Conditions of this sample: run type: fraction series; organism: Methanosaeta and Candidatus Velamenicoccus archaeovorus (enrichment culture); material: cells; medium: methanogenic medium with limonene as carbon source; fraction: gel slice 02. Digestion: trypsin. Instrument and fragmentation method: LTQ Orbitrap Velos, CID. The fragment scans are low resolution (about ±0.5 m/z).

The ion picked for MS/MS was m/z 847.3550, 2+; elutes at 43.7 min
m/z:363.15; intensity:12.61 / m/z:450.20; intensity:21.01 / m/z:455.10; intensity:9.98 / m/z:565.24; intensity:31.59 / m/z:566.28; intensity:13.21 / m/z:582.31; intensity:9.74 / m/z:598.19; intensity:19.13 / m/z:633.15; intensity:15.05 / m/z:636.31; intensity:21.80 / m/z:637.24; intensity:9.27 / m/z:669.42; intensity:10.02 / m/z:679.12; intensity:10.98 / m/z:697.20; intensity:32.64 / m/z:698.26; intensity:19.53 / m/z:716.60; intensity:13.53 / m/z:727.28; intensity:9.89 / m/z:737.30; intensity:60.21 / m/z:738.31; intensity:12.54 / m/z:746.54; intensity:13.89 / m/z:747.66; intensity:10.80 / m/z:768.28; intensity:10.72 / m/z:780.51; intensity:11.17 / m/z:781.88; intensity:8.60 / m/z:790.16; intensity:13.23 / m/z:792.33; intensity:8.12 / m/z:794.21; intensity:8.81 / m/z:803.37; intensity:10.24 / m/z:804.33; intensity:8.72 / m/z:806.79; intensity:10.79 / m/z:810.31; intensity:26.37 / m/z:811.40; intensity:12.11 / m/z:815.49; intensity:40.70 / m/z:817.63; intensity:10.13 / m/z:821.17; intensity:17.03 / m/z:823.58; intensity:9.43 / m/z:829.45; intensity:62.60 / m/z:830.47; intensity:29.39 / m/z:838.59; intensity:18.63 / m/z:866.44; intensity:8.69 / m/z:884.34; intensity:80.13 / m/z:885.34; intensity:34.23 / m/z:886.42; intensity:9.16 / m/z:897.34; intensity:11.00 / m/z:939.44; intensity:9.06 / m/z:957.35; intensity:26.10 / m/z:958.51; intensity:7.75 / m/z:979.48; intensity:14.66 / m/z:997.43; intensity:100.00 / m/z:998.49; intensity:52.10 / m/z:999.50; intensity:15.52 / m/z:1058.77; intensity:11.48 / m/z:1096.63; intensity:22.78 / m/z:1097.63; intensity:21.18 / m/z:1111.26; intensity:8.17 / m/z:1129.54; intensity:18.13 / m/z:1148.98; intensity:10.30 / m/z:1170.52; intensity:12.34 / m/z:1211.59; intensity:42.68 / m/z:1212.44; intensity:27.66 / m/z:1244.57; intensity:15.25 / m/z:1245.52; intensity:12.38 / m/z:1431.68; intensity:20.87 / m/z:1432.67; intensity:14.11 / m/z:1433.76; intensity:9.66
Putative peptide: DM[Oxidation]GYDVLM[Oxidation]TADSTSR 0.99
Modifications: oxidation on M2 and oxidation on M8
Precursor error: -1.0 ppm
Bonds covered: 10 of 14
Measured neutral mass: 1692.695 Da
Fragment ions: y3 +TSR at 363.15, y4 +S at 450.20, y5 +D at 565.24, y6 +A at 636.31, y7 +T at 737.30, y8 +M[Oxidation] at 884.34, y9 +L at 997.43, y10 +V at 1096.63, y11 +D at 1211.59, y13 +GY at 1431.68, y13 2+ at 716.60, b5 at 598.19, b6 +V at 697.20, b7 +L at 810.31, b8 +M[Oxidation] at 957.35, b10 +TA at 1129.54, b11 +D at 1244.57, y9-H2O at 979.48, b7-H2O at 792.33, b8-H2O at 939.44, a4 at 455.10, precursor-H2O 2+ at 838.59, y5 13C at 566.28, y6 13C at 637.24, b6 13C at 698.26, y7 13C at 738.31, b7 13C at 811.40, y8 13C at 885.34, b8 13C at 958.51, y9 13C at 998.49, y11 13C at 1212.44, b11 13C at 1245.52, y13 13C at 1432.67